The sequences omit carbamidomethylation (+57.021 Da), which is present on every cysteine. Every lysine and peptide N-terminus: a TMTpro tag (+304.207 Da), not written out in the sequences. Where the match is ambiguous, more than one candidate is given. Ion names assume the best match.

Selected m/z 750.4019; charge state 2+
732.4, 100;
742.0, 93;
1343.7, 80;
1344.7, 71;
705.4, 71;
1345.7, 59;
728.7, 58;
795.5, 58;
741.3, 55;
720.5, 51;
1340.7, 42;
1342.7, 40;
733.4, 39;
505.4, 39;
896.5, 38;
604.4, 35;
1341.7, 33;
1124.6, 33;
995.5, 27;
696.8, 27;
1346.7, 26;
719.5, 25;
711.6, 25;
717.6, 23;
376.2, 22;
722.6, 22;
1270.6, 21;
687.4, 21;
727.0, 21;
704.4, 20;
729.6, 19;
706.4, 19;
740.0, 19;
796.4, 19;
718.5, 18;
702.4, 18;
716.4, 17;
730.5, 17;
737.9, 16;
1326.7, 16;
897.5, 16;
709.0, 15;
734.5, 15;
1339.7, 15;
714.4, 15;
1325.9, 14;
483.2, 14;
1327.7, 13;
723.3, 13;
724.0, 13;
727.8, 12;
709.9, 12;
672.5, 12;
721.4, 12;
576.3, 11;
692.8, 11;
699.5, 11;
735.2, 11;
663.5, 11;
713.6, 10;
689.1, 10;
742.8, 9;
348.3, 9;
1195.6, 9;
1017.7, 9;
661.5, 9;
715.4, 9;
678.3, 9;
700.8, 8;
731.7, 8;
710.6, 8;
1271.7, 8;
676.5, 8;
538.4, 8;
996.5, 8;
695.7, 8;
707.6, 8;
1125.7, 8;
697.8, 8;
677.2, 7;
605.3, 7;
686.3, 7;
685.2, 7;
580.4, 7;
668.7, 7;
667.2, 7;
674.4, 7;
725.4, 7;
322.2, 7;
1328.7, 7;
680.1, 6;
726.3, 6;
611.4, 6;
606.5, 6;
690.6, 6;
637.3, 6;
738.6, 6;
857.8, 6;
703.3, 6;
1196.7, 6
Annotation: a(1)+ = 348.3; b(1)+ = 376.2; y(4)+ = 483.2; b(2)+ = 505.4; a(3)+ = 576.3; b(3)+ = 604.4; b(3)+ M+1 = 605.3; y(5)+ = 611.4; b(4)-H2O+ = 687.4; b(4)+ = 705.4; b(4)+ M+1 = 706.4; precursor-H2O++ = 741.3; y(7)+ = 795.5; y(7)+ M+1 = 796.4; y(8)+ = 896.5; y(8)+ M+1 = 897.5; y(9)+ = 995.5; y(9)+ M+1 = 996.5; b(7)+ = 1017.7; y(10)+ = 1124.6; y(10)+ M+1 = 1125.7; b(10)+ = 1325.9
Matches: {"AEVTPSQHGNR": "99%"}
Formula: C56[13C]7H103N19[15N]2O21
Monoisotopic mass: 1498.7813 Da
Share of listed intensity explained: 27%
Backbone bonds with an ion: 7 of 10
From protein: Kelch-like ECH-associated protein 1 (KEAP1, Q14145)
Organism: Homo sapiens
Order not shown by the fragments: P5-S6, H8-N10

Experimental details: The biological material was derived from Homo sapiens. Conditions of this sample: strain: HEK293A; material: cells; extract: streptavidin pulldown of biotinylated proteins; multiplexed conditions: Galphaq(Q209L)-TurboID, Galphaq(wild type)-TurboID, TurboID-CaaX control. Cleaved with trypsin. These are CID spectra acquired on Orbitrap Fusion. Low-resolution MS/MS; allow 0.5 m/z on fragment masses.